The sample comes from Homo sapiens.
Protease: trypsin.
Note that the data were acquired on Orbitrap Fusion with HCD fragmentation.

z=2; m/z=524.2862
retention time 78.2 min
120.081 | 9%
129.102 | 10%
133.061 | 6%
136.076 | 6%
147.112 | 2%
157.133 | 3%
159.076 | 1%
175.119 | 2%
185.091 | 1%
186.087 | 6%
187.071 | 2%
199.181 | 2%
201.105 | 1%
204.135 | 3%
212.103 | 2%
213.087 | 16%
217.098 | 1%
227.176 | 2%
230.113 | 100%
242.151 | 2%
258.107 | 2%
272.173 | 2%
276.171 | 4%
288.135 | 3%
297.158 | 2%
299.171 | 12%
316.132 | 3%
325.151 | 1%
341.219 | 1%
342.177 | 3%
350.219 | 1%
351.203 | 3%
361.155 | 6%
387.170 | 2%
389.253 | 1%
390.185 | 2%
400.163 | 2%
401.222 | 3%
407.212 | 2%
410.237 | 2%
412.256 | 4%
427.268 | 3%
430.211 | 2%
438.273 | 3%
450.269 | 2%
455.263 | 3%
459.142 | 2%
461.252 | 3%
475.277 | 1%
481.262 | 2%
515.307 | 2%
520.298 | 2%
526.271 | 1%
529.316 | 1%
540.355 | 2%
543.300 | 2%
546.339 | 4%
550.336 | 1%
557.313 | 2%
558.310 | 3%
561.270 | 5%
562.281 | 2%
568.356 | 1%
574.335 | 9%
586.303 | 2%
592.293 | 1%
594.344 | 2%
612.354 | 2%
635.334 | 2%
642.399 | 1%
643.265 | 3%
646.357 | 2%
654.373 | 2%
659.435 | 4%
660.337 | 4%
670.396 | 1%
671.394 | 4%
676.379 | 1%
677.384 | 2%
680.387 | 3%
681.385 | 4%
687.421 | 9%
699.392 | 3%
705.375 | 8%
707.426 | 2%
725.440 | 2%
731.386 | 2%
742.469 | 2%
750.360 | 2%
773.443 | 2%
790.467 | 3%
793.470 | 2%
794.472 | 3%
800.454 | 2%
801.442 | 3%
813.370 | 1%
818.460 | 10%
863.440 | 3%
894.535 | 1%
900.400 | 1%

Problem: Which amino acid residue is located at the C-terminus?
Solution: Asparagine [N].

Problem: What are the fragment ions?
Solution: 120.08 is Imm-F, 133.06 is y1, 186.09 is internal GQ, 199.18 is internal IL-CO, 212.10 is y2-H2O, 213.09 is y2-NH3, 227.18 is internal IL, 230.11 is y2, 242.15 is internal QI, 276.17 is b2, 299.17 is internal GQI, 361.16 is y3, 401.22 is b7-NH3²⁺, 412.26 is internal GQIL, 427.27 is internal KGQI, 461.25 is b4, 546.34 is a5, 557.31 is b5-NH3, 574.34 is b5, 670.40 is b6-NH3, 687.42 is b6, 790.47 is a7, 800.45 is b7-H2O, 801.44 is b7-NH3, 818.46 is b7

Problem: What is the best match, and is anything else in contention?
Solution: FKGQILMPN
Confidence: 0.99